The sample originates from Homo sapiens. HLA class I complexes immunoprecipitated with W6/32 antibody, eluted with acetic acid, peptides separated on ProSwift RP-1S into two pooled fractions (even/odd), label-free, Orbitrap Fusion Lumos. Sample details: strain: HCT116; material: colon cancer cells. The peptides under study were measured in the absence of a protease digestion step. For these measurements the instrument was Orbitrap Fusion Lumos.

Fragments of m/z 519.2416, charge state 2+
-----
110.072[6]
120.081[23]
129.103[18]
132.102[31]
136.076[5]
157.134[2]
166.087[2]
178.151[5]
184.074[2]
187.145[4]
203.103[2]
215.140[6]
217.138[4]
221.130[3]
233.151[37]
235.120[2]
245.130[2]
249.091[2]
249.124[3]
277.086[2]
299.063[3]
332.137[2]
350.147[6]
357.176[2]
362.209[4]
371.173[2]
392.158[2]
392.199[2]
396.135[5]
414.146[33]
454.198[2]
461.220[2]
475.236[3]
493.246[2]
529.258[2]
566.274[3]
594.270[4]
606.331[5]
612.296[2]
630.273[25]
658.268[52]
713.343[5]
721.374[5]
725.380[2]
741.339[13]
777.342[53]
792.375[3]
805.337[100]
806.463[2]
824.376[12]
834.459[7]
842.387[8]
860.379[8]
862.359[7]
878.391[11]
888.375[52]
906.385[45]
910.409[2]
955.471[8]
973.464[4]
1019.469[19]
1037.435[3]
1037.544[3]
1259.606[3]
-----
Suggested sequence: M[+15.9949]EHPFFTL
Confidence in the match: confident
PTMs: oxidation on M1 | Monoisotopic mass: 1036.4688 Da | Mass error: -0.2 ppm | Explained intensity: 77% | Cleavages seen: 5 of 7 | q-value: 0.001 | Protein: Dual specificity mitogen-activated protein kinase kinase 3 (MAP2K3, P46734) | Measured neutral mass: 1036.469 Da | Stretches of unproven order: M1-E2, P4-F5
Assigned peaks: b6 at 805.337, a6 at 777.342, b7-H2O at 888.375, b5 at 658.268, b7 at 906.385, y2 at 233.151, b3 at 414.146, y1 at 132.102, a5 at 630.273, immonium F at 120.081, b6-CH4SO at 741.339, a7 at 878.391, b7-CH4SO at 842.387, immonium H at 110.072, y2-H2O at 215.140, b3-CH4SO at 350.147, y5-H2O at 606.331, b3-H2O at 396.135, b5-CH4SO at 594.270, y3-H2O at 362.209, int FT at 249.124, int FT-CO at 221.130, int PFFT at 493.246, int HPFF at 529.258, int PFF at 392.199, int HP at 235.120, int PF at 245.130, a2 at 249.091, b2 at 277.086